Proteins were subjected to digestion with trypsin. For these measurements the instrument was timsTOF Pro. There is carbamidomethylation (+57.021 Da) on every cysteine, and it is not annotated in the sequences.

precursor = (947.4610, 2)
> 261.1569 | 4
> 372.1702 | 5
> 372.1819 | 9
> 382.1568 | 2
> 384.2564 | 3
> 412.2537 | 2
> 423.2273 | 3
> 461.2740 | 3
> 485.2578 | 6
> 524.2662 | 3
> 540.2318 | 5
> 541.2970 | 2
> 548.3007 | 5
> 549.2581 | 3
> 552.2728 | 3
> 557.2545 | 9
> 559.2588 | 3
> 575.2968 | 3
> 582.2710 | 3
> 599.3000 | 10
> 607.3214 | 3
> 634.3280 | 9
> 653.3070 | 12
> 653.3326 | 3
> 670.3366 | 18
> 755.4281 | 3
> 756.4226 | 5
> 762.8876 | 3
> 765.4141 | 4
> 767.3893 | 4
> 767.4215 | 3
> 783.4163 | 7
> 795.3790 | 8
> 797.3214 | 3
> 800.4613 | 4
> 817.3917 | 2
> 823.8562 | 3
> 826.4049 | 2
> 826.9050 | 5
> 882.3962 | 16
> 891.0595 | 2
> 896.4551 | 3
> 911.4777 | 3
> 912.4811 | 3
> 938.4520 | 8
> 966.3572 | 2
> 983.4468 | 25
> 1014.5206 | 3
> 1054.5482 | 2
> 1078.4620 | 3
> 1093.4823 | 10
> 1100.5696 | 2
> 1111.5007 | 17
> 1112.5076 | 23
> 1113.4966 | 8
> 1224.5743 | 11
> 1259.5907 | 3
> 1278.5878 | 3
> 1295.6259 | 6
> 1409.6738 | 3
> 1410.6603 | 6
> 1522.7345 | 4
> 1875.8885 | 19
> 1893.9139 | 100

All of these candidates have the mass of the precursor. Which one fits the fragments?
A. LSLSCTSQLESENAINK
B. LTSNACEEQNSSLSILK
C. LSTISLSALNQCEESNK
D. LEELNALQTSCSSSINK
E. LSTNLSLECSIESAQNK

Candidate D. Match counts for b and y ions: 1 for A, 0 for B, 1 for C, 19 for D and 2 for E.

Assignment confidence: confident, 99%
Annotated peaks: 261.1569 is y2; 372.1819 is b3; 412.2537 is int. LNAL; 461.2740 is y4; 485.2578 is b4; 548.3007 is y5; 582.2710 is b5-17; 599.3000 is b5; 653.3070 is b6-17; 670.3366 is b6; 755.4281 is a7; 765.4141 is b7-18; 783.4163 is b7; 795.3790 is y7; 817.3917 is y15-18^2; 826.4049 is y15^2; 826.9050 is y15^2 isotope; 882.3962 is y8; 911.4777 is b8; 912.4811 is b8 isotope; 938.4520 is prec-18^2; 983.4468 is y9; 1093.4823 is y10-18; 1111.5007 is y10; 1112.5076 is y10 isotope; 1224.5743 is y11; 1259.5907 is b11; 1278.5878 is y12-17; 1295.6259 is y12; 1409.6738 is y13; 1522.7345 is y14; 1893.9139 is prec